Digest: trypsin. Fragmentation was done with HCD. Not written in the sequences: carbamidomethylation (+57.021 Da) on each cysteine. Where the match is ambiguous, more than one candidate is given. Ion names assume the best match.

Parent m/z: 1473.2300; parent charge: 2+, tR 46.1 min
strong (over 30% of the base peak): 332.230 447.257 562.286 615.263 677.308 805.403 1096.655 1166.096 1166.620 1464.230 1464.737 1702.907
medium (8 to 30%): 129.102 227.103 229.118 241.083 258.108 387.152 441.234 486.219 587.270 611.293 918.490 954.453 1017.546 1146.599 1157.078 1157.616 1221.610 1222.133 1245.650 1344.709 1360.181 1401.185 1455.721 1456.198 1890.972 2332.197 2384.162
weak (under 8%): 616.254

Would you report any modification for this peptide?
Yes. Reportable: deamidation on N21.

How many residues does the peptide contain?
Length: 26 residues.

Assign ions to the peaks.
332.230 (y3 +GKK), 447.257 (y4 +D), 562.286 (y5 +D), 677.308 (y6 +N[Deamidated]), 805.403 (y7 +K), 918.490 (y8 +I), 1017.546 (y9 +V), 1146.599 (y10 +E), 1245.650 (y11 +V), 1702.907 (y15), 1890.972 (y17 +ST), 1166.096 (y21^2), 229.118 (b2 +VE), 486.219 (b4 +EQ), 615.263 (b5 +E), 954.453 (b8 +PEL), 2384.162 (b21), 129.102 (y1-18), 1157.616 (y21-17^2), 1221.610 (y22-18^2), 1222.133 (y22-17^2), 587.270 (a5), 1464.230 (precursor-18^2), 1464.737 (precursor-17^2), 227.103 (internal EP), 258.108 (internal EQ), 387.152 (internal EEQ), 441.234 (internal PELT)

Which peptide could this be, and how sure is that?
VEEQEPELTSTPNFVVEVIKN[Deamidated]DDGKK (very high, 99%)

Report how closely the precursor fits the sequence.
The error is -3.4 ppm, given a calculated m/z of 1473.2349.

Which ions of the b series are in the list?
b2, b4, b5, b8 and b21.